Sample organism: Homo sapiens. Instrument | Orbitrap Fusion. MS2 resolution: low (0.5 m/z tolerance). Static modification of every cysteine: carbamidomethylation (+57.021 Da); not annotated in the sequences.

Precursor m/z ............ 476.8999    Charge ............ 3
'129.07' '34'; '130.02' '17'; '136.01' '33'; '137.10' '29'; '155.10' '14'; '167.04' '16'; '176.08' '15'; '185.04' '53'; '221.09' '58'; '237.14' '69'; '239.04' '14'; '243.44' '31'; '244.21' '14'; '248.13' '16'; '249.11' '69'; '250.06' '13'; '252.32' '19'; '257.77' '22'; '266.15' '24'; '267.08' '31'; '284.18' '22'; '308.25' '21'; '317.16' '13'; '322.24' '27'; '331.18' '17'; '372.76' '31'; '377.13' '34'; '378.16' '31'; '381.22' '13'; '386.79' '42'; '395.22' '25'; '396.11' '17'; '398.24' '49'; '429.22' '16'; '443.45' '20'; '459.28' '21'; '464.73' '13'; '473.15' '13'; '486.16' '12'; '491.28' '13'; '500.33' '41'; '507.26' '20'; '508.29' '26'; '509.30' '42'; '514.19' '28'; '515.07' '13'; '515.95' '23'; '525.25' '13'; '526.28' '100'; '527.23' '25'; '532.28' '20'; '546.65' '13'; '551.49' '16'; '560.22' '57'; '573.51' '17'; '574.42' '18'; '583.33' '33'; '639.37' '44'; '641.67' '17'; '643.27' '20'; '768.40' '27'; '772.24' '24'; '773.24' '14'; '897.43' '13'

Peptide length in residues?
A total of 11 residues.

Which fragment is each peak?
185.04 = y1; 221.09 = b5+++; 239.04 = a2; 249.11 = b2-H2O; 266.15 = y2-H2O; 267.08 = b2; 284.18 = y2; 322.24 = b5-H2O++; 331.18 = b5++; 377.13 = b3-H2O; 381.22 = y3-NH3; 386.79 = b6-H2O++; 395.22 = b3; 398.24 = y3; 507.26 = b8-H2O++; 508.29 = y4-H2O; 514.19 = b4-H2O; 515.07 = b4-H2O isotope; 526.28 = y4; 527.23 = y4 isotope; 532.28 = b4; 573.51 = b9++ or y9-NH3++; 639.37 = y5; 643.27 = b5-H2O; 768.40 = y6; 772.24 = b6-H2O; 773.24 = b6-H2O isotope; 897.43 = y7

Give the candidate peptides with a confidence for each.
EHQHEEIQNVR[+10.0083] [very strong, 99%]

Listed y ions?
y1, y2, y3, y4, y5, y6 and y7.

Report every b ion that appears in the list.
b2, b3, b4 and b5.

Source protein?
Atlastin-3 (ATL3, Q6DD88), residues 240 to 250.